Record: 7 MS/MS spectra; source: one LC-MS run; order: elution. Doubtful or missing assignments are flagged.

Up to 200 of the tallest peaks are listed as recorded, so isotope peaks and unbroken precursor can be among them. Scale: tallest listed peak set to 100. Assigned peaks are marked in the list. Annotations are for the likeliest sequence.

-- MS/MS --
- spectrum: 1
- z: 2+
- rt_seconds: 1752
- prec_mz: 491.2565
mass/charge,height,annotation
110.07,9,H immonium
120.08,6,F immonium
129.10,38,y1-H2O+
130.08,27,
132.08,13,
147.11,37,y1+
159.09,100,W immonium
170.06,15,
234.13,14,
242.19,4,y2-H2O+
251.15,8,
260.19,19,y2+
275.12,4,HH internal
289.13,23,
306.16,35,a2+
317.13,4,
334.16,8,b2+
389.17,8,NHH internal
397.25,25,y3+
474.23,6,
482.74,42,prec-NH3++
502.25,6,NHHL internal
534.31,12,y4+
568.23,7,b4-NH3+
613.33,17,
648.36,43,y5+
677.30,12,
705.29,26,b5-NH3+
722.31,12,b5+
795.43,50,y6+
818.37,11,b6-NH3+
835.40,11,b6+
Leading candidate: WFNHHLK, 99%
PTMs: none | Cleavages seen: 6 of 6 | Order not fixed by the main ion series: none

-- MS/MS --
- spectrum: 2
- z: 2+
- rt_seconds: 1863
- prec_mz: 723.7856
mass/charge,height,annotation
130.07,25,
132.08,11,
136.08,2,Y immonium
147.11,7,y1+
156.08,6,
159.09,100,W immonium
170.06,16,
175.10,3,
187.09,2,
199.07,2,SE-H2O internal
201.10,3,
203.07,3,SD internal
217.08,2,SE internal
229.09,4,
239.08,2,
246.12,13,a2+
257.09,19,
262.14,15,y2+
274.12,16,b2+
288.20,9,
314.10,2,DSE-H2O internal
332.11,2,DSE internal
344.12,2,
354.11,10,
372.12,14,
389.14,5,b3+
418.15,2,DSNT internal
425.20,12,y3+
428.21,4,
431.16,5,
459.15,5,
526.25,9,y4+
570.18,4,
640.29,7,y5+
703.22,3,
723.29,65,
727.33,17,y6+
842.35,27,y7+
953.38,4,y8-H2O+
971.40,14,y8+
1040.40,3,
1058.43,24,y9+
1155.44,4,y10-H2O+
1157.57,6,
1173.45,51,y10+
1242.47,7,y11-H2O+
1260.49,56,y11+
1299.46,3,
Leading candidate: WSDSEDSNTYDK, 99%
PTMs: none | Cleavages seen: 11 of 11 | Source protein: Uncharacterized protein (POCTA_138.1.T0150358, A0A8S1SXG9) | Order not fixed by the main ion series: none

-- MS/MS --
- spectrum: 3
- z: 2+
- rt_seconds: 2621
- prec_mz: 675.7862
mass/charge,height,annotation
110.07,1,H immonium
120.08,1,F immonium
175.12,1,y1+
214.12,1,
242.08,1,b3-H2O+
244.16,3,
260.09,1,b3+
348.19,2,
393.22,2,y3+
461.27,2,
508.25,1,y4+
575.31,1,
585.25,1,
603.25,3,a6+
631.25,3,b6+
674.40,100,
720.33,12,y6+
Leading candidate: GSDFSHPDDAFR, 90%
PTMs: none | Cleavages seen: 5 of 11 | Source protein: Uncharacterized protein (POCTA_138.1.T0120036, A0A8S1SJL5) | Order not fixed by the main ion series: G1-D3, F4-H6, P7-D8, A10-F11

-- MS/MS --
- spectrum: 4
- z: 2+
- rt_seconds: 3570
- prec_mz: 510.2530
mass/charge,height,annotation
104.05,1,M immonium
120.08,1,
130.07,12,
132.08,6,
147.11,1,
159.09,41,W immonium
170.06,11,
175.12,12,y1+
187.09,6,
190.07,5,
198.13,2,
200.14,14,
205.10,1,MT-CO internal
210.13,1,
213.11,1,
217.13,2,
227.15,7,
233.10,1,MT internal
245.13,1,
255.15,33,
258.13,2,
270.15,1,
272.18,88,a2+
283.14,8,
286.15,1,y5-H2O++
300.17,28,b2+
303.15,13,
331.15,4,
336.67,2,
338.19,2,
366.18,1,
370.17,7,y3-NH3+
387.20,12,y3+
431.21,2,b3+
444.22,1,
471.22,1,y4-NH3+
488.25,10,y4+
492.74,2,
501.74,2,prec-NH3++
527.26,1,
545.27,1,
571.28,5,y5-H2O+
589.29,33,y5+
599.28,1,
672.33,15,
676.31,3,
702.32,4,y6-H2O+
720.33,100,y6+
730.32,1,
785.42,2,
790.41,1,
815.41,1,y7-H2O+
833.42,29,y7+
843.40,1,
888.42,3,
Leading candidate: WLMTTPDR, 99%
PTMs: none | Cleavages seen: 6 of 7 | Order not fixed by the main ion series: P6-D7

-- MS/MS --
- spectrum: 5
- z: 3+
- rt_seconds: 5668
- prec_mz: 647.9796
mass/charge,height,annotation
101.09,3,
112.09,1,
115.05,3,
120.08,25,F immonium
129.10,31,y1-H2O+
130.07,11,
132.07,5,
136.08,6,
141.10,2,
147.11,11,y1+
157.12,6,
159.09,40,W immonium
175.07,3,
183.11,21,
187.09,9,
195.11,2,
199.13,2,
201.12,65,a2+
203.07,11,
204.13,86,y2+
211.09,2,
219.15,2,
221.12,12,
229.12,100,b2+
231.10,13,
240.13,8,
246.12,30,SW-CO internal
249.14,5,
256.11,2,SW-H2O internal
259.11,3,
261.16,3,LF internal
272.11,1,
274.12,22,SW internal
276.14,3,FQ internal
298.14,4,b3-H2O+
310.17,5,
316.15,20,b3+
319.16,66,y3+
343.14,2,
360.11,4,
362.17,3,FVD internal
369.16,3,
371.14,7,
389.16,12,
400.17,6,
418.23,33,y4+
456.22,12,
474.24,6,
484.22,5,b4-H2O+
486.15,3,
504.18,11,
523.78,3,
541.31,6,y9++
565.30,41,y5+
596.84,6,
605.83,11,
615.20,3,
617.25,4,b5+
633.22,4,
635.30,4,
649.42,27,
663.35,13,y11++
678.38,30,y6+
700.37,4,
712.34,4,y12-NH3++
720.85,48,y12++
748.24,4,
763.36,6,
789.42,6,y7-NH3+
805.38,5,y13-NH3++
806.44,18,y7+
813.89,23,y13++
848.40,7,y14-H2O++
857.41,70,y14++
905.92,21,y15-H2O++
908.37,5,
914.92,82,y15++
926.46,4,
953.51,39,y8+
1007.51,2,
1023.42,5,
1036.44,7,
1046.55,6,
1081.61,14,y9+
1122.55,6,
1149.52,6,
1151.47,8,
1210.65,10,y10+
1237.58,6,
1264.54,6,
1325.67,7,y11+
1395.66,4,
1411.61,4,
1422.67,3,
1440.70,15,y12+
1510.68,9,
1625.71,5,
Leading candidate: IDSWDDEKFQLFVDGK, 99%
PTMs: none | Cleavages seen: 15 of 15 | Order not fixed by the main ion series: none

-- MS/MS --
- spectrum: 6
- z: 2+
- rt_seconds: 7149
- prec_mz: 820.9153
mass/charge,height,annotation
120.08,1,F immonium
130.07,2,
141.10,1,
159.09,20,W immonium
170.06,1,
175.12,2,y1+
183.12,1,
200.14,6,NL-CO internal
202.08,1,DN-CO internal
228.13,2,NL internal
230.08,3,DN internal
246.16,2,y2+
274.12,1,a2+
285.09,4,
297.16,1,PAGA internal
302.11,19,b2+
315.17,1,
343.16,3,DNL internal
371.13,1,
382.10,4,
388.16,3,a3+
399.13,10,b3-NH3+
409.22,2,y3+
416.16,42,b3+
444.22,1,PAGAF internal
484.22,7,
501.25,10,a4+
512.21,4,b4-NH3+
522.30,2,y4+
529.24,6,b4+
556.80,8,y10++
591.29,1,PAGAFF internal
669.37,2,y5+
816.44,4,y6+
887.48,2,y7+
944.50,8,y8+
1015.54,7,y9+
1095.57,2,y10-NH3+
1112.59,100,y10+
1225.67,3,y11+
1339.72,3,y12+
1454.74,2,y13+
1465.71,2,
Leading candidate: WDNLPAGAFFLYAR, 99%
PTMs: none | Cleavages seen: 13 of 13 | Order not fixed by the main ion series: none

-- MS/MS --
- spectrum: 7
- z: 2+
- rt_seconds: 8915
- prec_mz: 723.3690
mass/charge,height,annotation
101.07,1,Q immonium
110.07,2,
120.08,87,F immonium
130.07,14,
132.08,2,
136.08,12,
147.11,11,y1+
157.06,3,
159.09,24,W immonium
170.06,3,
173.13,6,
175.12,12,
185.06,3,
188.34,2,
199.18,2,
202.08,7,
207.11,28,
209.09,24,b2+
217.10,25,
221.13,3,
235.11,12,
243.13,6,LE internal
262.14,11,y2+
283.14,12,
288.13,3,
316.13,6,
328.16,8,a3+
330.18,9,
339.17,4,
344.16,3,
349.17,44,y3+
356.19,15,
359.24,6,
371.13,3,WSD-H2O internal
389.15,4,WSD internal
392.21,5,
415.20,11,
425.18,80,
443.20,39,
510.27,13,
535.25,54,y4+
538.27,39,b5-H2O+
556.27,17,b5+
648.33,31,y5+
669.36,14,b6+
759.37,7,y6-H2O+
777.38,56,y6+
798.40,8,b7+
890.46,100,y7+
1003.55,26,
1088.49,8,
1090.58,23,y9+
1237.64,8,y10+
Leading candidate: (pyro)-QPFTVLEIWSDK, 75%

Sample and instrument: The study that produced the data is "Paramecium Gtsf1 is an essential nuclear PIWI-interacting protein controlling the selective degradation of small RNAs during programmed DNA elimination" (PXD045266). The sample originates from Paramecium triaurelia. Recorded for this sample: strain: 51; material: whole cells; time: about 1.5 h before onset of autogamy; extract: anti-FLAG immunoprecipitation. Protein cleavage by trypsin. The mass spectrometer was LTQ Orbitrap Elite.